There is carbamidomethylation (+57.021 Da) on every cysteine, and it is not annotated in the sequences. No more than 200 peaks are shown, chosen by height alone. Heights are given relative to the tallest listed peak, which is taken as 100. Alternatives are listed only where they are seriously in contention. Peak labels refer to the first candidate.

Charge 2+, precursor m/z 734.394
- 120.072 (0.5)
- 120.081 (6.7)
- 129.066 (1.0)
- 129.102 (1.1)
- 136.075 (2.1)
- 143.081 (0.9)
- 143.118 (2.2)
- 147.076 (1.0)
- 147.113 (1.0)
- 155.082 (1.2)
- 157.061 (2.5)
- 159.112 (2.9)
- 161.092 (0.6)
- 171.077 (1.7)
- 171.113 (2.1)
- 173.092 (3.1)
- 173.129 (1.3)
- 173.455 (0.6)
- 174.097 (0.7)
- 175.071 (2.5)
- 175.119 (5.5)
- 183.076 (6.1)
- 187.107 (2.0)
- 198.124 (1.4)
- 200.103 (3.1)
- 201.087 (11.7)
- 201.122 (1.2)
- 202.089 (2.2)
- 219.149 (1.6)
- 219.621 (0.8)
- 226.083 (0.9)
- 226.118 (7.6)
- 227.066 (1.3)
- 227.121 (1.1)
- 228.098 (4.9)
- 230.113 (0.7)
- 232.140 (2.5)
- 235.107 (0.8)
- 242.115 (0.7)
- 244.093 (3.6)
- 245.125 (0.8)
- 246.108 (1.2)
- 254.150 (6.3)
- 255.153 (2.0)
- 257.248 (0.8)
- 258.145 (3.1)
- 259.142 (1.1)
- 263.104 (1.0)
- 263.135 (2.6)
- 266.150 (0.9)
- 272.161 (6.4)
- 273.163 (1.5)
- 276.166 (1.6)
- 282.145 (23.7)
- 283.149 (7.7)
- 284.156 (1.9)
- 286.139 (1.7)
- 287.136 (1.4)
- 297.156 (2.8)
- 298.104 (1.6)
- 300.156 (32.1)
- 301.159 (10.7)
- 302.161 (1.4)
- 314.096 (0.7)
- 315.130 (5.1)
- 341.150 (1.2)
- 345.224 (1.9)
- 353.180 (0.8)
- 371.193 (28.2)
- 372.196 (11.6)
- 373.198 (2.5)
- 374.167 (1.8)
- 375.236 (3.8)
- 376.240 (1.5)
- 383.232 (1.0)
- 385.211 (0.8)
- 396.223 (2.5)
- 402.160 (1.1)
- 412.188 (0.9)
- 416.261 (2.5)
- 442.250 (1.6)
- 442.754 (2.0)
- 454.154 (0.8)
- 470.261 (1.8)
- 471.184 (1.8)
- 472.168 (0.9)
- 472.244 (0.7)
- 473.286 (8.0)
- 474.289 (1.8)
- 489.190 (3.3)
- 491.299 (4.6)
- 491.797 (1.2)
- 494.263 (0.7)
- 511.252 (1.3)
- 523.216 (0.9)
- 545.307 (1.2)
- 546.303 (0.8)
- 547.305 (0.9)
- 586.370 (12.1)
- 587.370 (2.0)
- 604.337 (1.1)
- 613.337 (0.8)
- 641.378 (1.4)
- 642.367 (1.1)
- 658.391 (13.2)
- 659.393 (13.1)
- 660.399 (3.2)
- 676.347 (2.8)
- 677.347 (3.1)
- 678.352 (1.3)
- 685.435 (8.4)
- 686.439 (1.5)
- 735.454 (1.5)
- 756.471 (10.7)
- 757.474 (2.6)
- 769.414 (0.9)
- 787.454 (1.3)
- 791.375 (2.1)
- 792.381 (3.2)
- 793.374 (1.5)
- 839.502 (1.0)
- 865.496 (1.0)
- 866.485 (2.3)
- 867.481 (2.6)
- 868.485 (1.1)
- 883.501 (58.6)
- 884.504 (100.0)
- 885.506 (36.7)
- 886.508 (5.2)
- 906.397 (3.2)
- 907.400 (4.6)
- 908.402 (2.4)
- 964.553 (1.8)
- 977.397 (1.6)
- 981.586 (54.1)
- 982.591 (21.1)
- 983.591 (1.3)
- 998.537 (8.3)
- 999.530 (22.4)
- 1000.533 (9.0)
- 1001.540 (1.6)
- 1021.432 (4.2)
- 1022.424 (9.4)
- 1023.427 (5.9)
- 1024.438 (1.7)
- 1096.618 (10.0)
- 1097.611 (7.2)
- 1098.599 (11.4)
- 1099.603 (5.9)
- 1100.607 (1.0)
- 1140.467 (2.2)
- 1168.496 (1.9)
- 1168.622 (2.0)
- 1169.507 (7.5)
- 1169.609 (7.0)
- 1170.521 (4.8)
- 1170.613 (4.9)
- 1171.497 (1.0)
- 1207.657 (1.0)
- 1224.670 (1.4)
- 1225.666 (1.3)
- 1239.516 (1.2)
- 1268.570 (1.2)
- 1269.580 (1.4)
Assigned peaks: 175.119: y1 +R, 276.166: y2 +T, 375.236: y3 +V, 658.391: y6 +PSV, 883.501: y8 +PQ, 442.250: y8²⁺, 998.537: y9 +D, 201.087: b2 +(ac)-AS, 300.156: b3 +V, 371.193: b4 +A, 470.261: b5 +V, 259.142: y2-NH3, 769.414: y7-NH3, 385.211: y7-NH3²⁺, 865.496: y8-H2O, 183.076: b2-H2O, 282.145: b3-H2O, 353.180: b4-H2O, 793.374: b8-NH3, 173.092: a2, 272.161: a3, 258.145: internal SVA, 286.139: internal AVD, 383.232: internal PSVV, 174.097: a2 iso1, 202.089: b2 iso1, 273.163: a3 iso1, 283.149: b3-H2O iso1, 301.159: b3 iso1, 302.161: b3 iso2, 372.196: b4 iso1, 373.198: b4 iso2, 376.240: y3 iso1
Possible peptides:
1. (ac)-ASVAVDPQPSVVTR: secure, 99%
PTMs: acetylation on the N-terminus
Elemental formula: C63H106N18O22
Calculated mass: 1466.7729 Da
Explained intensity: 31%
Backbone bonds with an ion: 9 of 13
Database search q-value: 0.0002
From protein: Perilipin-2 (PLIN2, Q99541)
Position in protein: 2-15
Order taken from the database: A1-S2, P7-Q8, P9-V11
Probably mixed in: SSAQDPQAVLGALGR (2+), giving 175.071: b2, 232.140: y2, 246.108: b3, 345.224: y3, 374.167: b4, 416.261: y4, 473.286: y5, 489.190: b5, 586.370: y6, 685.435: y7, 756.471: y8, 981.586: y10, 1096.618: y11, 1224.670: y12

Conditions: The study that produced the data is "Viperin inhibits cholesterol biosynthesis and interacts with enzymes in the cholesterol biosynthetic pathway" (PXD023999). This sample is of Homo sapiens origin. Experimental condition: strain: HEK293T; material: cells; genotype: 3x-FLAG-viperin overexpression; treatment: anti-FLAG pull-down; extract: anti-FLAG immunoprecipitation. The proteins underwent trypsin digestion. Recorded with HCD fragmentation (instrument: Orbitrap Fusion).